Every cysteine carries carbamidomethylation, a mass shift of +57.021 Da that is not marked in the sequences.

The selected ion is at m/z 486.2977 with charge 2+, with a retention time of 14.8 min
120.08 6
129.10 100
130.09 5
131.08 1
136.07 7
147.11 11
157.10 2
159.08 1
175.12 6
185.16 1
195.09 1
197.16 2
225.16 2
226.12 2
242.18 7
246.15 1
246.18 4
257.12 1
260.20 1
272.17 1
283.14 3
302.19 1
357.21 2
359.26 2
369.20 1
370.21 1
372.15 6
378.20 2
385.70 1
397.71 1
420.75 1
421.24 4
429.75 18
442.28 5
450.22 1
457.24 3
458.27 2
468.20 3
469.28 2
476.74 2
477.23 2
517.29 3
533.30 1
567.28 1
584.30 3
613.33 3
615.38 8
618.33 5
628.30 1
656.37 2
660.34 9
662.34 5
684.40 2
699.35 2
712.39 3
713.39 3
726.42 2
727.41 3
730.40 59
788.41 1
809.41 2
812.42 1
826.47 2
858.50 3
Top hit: LKN(deam)GAQIVK
Estimated probability: 0.99
Molecular formula: C43H78N12O13
Precursor error: -0.3 ppm
Intensity explained: 67%
Bond coverage: 6 of 8
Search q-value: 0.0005
Protein's organism: Caenorhabditis elegans
Measured neutral mass: 970.581 Da
Peaks accounted for: 129.10 -> y1-H2O | 130.09 -> y1-NH3 | 147.11 -> y1 | 225.16 -> b2-NH3 | 242.18 -> b2 | 246.18 -> y2 | 257.12 -> internal GAQ | 357.21 -> b3 | 359.26 -> y3 | 370.21 -> internal GAQI | 421.24 -> y8-NH3++ | 429.75 -> y8++ | 613.33 -> b6 | 615.38 -> y6 | 713.39 -> y7-NH3 | 726.42 -> b7 | 730.40 -> y7 | 858.50 -> y8

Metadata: Origin (species): Caenorhabditis elegans. Experimental condition: material: embryos; treatment: heat stress (26 °C); extract: GFP-Trap immunoprecipitation. The protein sample was treated with trypsin for digestion. The instrument in this experiment was Orbitrap Exploris 480; ions were fragmented by HCD.